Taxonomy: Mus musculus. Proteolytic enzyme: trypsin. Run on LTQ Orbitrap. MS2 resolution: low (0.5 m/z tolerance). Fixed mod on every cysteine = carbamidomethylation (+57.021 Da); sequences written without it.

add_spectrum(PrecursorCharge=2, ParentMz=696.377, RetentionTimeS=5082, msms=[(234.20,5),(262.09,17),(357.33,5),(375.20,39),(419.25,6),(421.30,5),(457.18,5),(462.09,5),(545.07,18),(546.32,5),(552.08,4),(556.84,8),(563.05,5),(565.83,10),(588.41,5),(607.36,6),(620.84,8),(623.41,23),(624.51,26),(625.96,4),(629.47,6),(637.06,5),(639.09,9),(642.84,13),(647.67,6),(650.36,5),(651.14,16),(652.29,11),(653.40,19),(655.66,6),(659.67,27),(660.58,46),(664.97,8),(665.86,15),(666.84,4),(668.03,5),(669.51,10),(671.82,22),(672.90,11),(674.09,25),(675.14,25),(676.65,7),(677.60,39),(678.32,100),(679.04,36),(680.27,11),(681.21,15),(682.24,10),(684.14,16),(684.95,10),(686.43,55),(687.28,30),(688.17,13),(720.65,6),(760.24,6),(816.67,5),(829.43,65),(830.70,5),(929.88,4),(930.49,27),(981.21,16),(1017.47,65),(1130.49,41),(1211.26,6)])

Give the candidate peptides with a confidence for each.
NFLSTPQFLYR(+6.02) (99%)

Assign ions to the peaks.
1017.47 y8, 829.43 y6, 1130.49 y9, 375.20 b3, 930.49 y7, 262.09 b2, 565.83 y9++, 556.84 y9-H2O++, 462.09 b4, 546.32 b5-NH3, 457.18 y3, 234.20 a2